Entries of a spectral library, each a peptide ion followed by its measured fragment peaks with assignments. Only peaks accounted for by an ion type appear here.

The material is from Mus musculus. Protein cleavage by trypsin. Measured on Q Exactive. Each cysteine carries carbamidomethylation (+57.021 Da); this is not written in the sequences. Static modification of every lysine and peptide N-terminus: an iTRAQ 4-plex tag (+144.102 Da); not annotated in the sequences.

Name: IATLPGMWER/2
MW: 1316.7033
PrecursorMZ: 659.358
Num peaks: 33
145.108 45 whole tag
155.082 6 int. PG
158.092 6 y1-NH3
159.092 15 immonium W
175.119 47 y1
230.198 12 a1
258.193 20 b1
268.165 5 int. LPG
286.122 13 int. PGM
286.176 3 int. ATL
287.136 3 y2-NH3
304.161 4 y2
316.129 6 int. WE
329.230 8 b2
402.283 6 a3
412.268 50 b3-H2O
430.278 22 b3
472.201 8 int. PGMW
473.213 9 y3-NH3
490.241 4 y3
515.368 5 a4
525.352 10 b4-H2O
543.364 8 b4
601.244 11 int. PGMWE
678.302 8 y5
697.435 6 b6
758.329 24 y6-NH3
775.356 100 y6
871.416 5 y7-NH3
888.440 19 y7
989.487 27 y8
1042.511 4 y9-H2O
1060.524 77 y9
How sure: firm, 99%

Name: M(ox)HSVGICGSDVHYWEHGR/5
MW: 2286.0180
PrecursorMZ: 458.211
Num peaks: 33
110.071 100 immonium H
133.043 36 immonium C(cam)
136.076 19 immonium Y
145.109 16 whole tag
158.093 9 y1-NH3
159.092 10 immonium W
175.119 37 y1
185.103 11 y3²⁺
215.105 15 b2²⁺
218.060 11 int. CG
232.141 41 y2
237.135 15 int. VH
249.616 17 b3-H2O²⁺
258.622 24 b3²⁺
273.135 23 int. HY-CO
292.145 14 b1
301.130 20 int. HY
305.091 9 int. CGS
328.819 15 y7³⁺
334.149 8 y5-NH3²⁺
336.666 28 b5²⁺
352.172 9 y3-NH3
369.199 59 y3
420.118 19 int. CGSD
429.204 27 b2
492.726 28 y7²⁺
498.244 35 y4
516.236 16 b3
608.329 15 b5-CH4SO
672.329 27 b5
684.322 76 y5
847.386 76 y6
984.445 24 y7
How sure: firm, 99%

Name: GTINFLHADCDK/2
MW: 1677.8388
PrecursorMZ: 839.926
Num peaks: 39
110.071 19 immonium H
120.081 4 immonium F
145.108 20 whole tag
174.134 8 a1
181.108 5 int. HA-CO
202.130 19 b1
209.103 11 int. HA
228.134 4 int. IN
251.150 6 int. LH
275.183 21 a2
285.168 11 b2-H2O
291.215 100 y1
303.178 54 b2
324.130 7 int. HAD
375.202 4 int. INF
388.267 52 a3
398.252 8 b3-H2O
406.242 12 y2
416.262 32 b3
437.213 5 int. LHAD
445.201 5 y6²⁺
502.311 11 a4
512.297 6 b4-H2O
530.306 99 b4
549.245 5 y3-NH3
566.272 56 y3
649.380 30 a5
677.374 61 b5
681.299 41 y4
752.337 51 y5
762.464 8 a6
790.458 23 b6
871.386 5 y6-H2O
889.395 43 y6
899.523 4 a7
927.520 6 b7
1002.480 15 y7
1149.549 8 y8
1263.588 5 y9
How sure: firm, 99%

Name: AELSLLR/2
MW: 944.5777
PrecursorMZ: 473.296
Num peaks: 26
102.055 9 immonium E
112.087 5 immonium R-NH3
145.108 31 whole tag
158.092 23 y1-NH3
175.119 100 y1
188.151 12 a1
201.123 9 int. LS
216.145 14 b1
271.176 22 y2-NH3
288.203 8 y2
317.194 9 a2
345.189 26 b2
384.260 7 y3-NH3
401.286 7 y3
430.278 10 a3
458.273 26 b3
464.292 5 precursor-H2O²⁺
488.318 23 y4
517.313 5 a4
527.295 44 b4-H2O
545.305 41 b4
601.403 40 y5
640.379 25 b5-H2O
658.389 14 b5
712.435 9 y6-H2O
730.446 57 y6
How sure: firm, 99%

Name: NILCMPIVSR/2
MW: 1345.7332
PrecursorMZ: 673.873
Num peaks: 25
133.043 9 immonium C(cam)
145.108 63 whole tag
158.092 15 y1-NH3
175.119 78 y1
183.149 19 int. PI-CO
211.144 20 int. PI
231.156 16 a1
259.152 100 b1
262.151 12 y2
274.121 8 int. LC
310.212 16 int. PIV
344.192 9 y3-NH3
344.241 20 a2
361.220 9 y3
372.236 55 b2
457.325 11 a3
485.320 26 b3
571.356 48 y5
645.351 21 b4
685.375 11 y6-NH3
702.397 28 y6
776.390 16 b5
862.428 83 y7
975.511 81 y8
1088.600 45 y9
How sure: firm, 99%